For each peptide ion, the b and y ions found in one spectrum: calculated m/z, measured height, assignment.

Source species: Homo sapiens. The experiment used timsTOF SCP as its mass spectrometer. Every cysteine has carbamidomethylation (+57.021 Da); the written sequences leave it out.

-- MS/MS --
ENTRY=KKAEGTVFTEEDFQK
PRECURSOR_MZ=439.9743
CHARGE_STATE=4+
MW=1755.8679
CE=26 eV
(422.240, 68) [y3]
(514.298, 31) [b5]
(537.267, 88) [y4]
(615.346, 100) [b6]
(666.309, 50) [y5]
(714.414, 41) [b7]
(795.352, 86) [y6]
(861.483, 47) [b8]
(896.400, 65) [y7]

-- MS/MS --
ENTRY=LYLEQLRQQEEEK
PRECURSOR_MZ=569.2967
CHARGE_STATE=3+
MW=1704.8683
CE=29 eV
(276.155, 15) [y2]
(277.155, 10) [b2]
(390.239, 13) [b3]
(473.733, 6) [y7++]
(519.281, 11) [b4]
(530.275, 22) [y8++]
(534.241, 6) [y4]
(594.304, 11) [y9++]
(647.340, 14) [b5]
(658.826, 35) [y10++]
(662.299, 11) [y5]
(715.368, 100) [y11++]
(715.867, 42) [b11++]
(760.424, 1) [b6]
(790.358, 3) [y6]
(796.899, 28) [y12++]
(916.525, 6) [b7]
(946.459, 9) [y7]

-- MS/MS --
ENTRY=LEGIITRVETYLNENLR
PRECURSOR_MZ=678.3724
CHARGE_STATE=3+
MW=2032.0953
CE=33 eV
(402.246, 75) [y3]
(413.239, 56) [b4]
(506.295, 73) [b9++]
(526.324, 21) [b5]
(645.331, 49) [y5]
(810.939, 76) [y13++]
(895.992, 100) [y15++]
(921.479, 33) [y7]
(960.513, 65) [y16++]

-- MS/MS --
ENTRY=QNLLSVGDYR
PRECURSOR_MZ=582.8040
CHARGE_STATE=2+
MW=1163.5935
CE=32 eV
(243.109, 53) [b2]
(338.182, 60) [y2]
(356.193, 25) [b3]
(453.209, 26) [y3]
(510.231, 23) [y4]
(609.299, 46) [y5]
(696.331, 100) [y6]
(809.415, 38) [y7]
(827.426, 14) [b8]
(922.499, 24) [y8]
(1036.542, 6) [y9]